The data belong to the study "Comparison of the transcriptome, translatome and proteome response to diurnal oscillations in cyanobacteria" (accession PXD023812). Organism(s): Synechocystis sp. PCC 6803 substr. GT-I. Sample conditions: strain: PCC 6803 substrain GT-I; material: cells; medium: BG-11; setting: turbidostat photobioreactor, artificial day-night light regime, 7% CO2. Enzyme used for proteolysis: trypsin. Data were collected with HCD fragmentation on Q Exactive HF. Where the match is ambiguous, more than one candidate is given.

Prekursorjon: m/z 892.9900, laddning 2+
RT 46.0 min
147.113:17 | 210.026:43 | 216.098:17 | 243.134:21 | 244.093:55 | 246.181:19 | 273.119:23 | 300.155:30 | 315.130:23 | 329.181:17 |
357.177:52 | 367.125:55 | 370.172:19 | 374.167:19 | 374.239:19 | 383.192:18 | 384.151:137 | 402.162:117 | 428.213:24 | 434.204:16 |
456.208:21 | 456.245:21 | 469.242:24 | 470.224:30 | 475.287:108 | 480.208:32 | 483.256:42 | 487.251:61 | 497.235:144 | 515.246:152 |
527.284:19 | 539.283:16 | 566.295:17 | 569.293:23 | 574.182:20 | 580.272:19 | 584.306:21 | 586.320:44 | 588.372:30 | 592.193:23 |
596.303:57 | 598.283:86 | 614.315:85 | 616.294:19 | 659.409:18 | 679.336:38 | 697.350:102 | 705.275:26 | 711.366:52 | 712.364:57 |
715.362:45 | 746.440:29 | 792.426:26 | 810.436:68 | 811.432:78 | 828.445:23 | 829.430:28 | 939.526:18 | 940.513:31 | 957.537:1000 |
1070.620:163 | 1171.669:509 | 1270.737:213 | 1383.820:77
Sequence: SAGGELVTIPNSAITQVK, probability 0.99
Modified residues: none; Elemental formula: C77H133N21O27; Backbone bonds with an ion: 14 of 17; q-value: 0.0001; From protein: Slr0765 protein (slr0765, Q55987); Residues: 472-489; Protein's organism: Synechocystis sp.; Observed mass: 1783.965 Da; Residues the ladder does not order: S1-G3, P10-N11
Peak annotations: 957.54 -> y(9); 1171.67 -> y(11); 1270.74 -> y(12); 1070.62 -> y(10); 515.25 -> b(6); 497.24 -> b(6)-H2O; 384.15 -> b(5)-H2O; 402.16 -> b(5); 475.29 -> y(4); 697.35 -> b(8)-H2O; 614.32 -> b(7); 1383.82 -> y(13); 810.44 -> b(9)-H2O; 487.25 -> a(6); 596.30 -> b(7)-H2O; 244.09 -> internal-GGE; 357.18 -> internal-GGEL; 715.36 -> b(8); 586.32 -> a(7); 483.26 -> internal-PNSAI; 940.51 -> y(9)-NH3; 300.16 -> internal-GEL; 588.37 -> y(5); 746.44 -> y(7); 315.13 -> internal-AGGE; 828.45 -> b(9); 273.12 -> b(4); 243.13 -> internal-EL; 584.31 -> internal-PNSAIT; 370.17 -> internal-PNSA; 374.17 -> a(5); 374.24 -> y(3); 246.18 -> y(2); 659.41 -> y(6); 939.53 -> y(9)-H2O; 216.10 -> b(3); 329.18 -> internal-TQV; 147.11 -> y(1)